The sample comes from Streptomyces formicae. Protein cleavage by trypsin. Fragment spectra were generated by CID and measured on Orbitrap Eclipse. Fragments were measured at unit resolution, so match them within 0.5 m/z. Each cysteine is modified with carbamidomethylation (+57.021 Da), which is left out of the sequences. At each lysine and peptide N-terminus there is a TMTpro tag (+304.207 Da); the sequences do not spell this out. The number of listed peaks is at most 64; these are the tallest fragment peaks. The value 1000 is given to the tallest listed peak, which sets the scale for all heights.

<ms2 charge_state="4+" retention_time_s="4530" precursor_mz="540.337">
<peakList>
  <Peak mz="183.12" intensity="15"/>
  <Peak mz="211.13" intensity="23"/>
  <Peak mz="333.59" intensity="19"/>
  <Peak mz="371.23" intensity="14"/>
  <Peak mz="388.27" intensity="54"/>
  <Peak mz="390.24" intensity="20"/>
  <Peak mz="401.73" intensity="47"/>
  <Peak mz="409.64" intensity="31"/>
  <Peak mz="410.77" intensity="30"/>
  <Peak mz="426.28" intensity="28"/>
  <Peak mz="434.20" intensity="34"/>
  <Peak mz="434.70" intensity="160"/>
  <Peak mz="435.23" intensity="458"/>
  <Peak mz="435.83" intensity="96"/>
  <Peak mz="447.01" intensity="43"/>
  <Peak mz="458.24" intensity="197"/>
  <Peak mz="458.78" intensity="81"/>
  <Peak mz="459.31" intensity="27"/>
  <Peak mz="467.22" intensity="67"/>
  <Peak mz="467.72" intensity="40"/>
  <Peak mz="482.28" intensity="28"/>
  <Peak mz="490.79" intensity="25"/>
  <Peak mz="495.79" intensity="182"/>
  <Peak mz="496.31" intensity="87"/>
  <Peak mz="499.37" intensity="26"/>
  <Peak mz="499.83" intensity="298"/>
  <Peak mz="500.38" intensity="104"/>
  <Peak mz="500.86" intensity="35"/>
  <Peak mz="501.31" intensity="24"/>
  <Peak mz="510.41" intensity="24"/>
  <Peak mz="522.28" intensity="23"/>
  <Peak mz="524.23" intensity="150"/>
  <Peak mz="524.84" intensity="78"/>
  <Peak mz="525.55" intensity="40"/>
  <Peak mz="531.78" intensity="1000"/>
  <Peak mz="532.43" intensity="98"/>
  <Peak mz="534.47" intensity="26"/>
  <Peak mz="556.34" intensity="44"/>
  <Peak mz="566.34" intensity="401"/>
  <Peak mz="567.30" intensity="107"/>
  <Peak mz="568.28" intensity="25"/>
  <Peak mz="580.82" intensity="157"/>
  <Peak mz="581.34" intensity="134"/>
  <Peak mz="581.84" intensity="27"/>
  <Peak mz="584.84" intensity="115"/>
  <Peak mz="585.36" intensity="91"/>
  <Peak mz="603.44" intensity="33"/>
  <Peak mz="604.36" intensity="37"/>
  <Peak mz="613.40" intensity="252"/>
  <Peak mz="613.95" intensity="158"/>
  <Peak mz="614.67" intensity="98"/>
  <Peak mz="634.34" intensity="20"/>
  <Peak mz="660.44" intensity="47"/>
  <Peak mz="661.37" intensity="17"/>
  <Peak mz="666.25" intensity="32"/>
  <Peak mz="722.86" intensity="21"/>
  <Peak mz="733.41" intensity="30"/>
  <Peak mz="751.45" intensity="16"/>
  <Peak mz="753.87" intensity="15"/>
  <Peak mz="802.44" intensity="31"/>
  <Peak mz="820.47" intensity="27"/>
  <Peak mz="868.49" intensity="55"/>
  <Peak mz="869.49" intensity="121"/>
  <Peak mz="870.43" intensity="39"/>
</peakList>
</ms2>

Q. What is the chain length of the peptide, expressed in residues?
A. 12 residues long.

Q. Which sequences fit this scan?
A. SLEVSLGGLKDK [99%]

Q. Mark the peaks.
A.
458.24	b6-H2O^2
495.79	b7^2
499.83	y3^2
524.23	b8^2
566.34	y2
567.30	y2 isotope
580.82	b9^2
584.84	y5^2
613.40	y6^2
634.34	b3
733.41	b4
802.44	b5-H2O
820.47	b5

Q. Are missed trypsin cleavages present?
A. 1 skipped, after K10.